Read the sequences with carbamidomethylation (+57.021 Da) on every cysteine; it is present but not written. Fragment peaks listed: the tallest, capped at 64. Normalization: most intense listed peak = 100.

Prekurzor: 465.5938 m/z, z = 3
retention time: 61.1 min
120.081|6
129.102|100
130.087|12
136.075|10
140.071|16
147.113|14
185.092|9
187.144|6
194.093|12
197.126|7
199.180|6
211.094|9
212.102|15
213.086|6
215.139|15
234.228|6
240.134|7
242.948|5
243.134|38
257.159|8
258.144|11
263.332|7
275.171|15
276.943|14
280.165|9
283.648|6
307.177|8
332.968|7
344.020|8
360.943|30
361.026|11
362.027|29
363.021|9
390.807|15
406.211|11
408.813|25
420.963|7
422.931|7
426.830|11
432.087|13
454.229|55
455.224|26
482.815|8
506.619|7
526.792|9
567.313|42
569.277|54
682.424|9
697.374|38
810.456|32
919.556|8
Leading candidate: QTLEILKYMQK, 0.99
Molecular formula: C63H107N15O18S | Monoisotopic mass: 1393.7639 Da | Error: -3.1 ppm | Matched intensity: 51% | Bonds covered: 7 of 10 | Protein's organism: Homo sapiens | Neutral mass: 1393.760 Da
Fragment assignments:
y1-H2O 129.102
y1-NH3 130.087
Y immonium 136.075
y1 147.113
b2-H2O 212.102
b2-NH3 213.086
y2-H2O 257.159
y2-NH3 258.144
y2 275.171
y3 406.211
b4-H2O 454.229
y8(2+) 526.792
b5-H2O 567.313
y4 569.277
y5 697.374
y6 810.456

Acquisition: Origin (species): Homo sapiens. Protein cleavage by trypsin. Peptides were fragmented with HCD.